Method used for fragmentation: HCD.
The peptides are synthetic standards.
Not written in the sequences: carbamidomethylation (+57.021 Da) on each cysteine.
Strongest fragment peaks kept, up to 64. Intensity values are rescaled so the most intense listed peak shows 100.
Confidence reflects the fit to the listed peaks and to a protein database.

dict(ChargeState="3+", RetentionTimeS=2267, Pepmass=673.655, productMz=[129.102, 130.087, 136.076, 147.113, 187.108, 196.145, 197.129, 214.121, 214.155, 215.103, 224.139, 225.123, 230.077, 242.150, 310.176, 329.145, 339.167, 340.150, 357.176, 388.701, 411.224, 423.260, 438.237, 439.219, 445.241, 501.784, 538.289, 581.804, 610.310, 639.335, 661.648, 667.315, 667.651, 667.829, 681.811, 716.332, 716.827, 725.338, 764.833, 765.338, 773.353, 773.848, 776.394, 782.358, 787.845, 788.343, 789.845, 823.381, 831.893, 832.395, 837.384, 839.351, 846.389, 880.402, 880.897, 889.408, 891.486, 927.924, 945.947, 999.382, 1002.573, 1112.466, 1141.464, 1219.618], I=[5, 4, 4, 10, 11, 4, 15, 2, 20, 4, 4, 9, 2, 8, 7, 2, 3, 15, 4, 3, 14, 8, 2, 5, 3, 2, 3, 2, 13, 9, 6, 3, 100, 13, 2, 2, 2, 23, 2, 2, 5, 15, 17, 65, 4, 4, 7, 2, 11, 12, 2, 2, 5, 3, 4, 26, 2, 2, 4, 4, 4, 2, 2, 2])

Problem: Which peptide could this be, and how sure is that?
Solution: QLDVNDDGCILHTDLYK
Certainty: confident, 99%

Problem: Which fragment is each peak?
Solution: y1-H2O+ 129.102; y1-NH3+ 130.087; Imm-Y 136.076; y1+ 147.113; int. DV-CO 187.108; a2+ 214.155; int. DV 215.103; b2-H2O+ 224.139; b2-NH3+ 225.123; int. ND 230.077; b2+ 242.150; y2+ 310.176; int. DVN 329.145; b3-H2O+ 339.167; b3-NH3+ 340.150; b3+ 357.176; y6++ 388.701; y3+ 423.260; b4-H2O+ 438.237; b4-NH3+ 439.219; y7++ 445.241; y8++ 501.784; y4+ 538.289; y9++ 581.804; y10++ 610.310; y5+ 639.335; p-H2O+++ 667.651; y11++ 667.829; b12-H2O++ 681.811; y12-H2O++ 716.332; y12-NH3++ 716.827; y12++ 725.338; y13-H2O++ 773.353; y13-NH3++ 773.848; y6+ 776.394; y13++ 782.358; b14-H2O++ 789.845; y14-NH3++ 823.381; y14++ 831.893; y14++ iso1 832.395; b8-H2O+ 839.351; b15-H2O++ 846.389; y15-H2O++ 880.402; y15-NH3++ 880.897; y15++ 889.408; b16-H2O++ 927.924; y16++ 945.947; b9-H2O+ 999.382; b10-H2O+ 1112.466; y10+ 1219.618

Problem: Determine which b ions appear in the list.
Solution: b2 and b3.